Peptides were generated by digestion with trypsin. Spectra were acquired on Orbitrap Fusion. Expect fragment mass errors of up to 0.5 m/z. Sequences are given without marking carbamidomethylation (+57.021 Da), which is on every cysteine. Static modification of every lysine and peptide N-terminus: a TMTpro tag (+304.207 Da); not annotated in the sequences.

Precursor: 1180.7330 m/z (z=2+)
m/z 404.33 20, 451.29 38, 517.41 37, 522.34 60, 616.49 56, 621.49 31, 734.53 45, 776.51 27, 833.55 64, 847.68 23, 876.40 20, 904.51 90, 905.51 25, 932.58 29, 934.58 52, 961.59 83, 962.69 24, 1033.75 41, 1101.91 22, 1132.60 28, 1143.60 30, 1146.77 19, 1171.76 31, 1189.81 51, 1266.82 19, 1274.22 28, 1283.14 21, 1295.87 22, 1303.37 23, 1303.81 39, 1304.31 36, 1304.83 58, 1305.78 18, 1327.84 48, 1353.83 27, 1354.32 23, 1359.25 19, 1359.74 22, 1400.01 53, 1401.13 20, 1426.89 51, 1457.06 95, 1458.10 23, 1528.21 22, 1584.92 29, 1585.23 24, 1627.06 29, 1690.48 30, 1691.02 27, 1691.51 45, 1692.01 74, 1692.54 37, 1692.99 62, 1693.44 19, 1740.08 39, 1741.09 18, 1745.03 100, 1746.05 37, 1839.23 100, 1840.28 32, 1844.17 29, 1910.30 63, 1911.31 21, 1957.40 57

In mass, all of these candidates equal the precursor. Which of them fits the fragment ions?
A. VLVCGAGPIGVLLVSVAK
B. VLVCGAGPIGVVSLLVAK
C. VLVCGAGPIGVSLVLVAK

Answer: B (VLVCGAGPIGVVSLLVAK).

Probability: 99%
Peak identities: b1+ at 404.33 | y1+ at 451.29 | b2+ at 517.41 | y2+ at 522.34 | b3+ at 616.49 | y3+ at 621.49 | y4+ at 734.53 | b4+ at 776.51 | b5+ at 833.55 | y5+ at 847.68 | b6+ at 904.51 | b6+ M+1 at 905.51 | y6+ at 934.58 | b7+ at 961.59 | b7+ M+1 at 962.69 | y7+ at 1033.75 | y9+ at 1189.81 | b11+ at 1327.84 | y11+ at 1400.01 | y11+ M+1 at 1401.13 | b12+ at 1426.89 | y12+ at 1457.06 | y12+ M+1 at 1458.10 | y13+ at 1528.21 | y14+ at 1584.92 | b14+ at 1627.06 | b15+ at 1740.08 | b15+ M+1 at 1741.09 | y15+ at 1745.03 | y15+ M+1 at 1746.05 | b16+ at 1839.23 | b16+ M+1 at 1840.28 | y16+ at 1844.17 | b17+ at 1910.30 | b17+ M+1 at 1911.31 | y17+ at 1957.40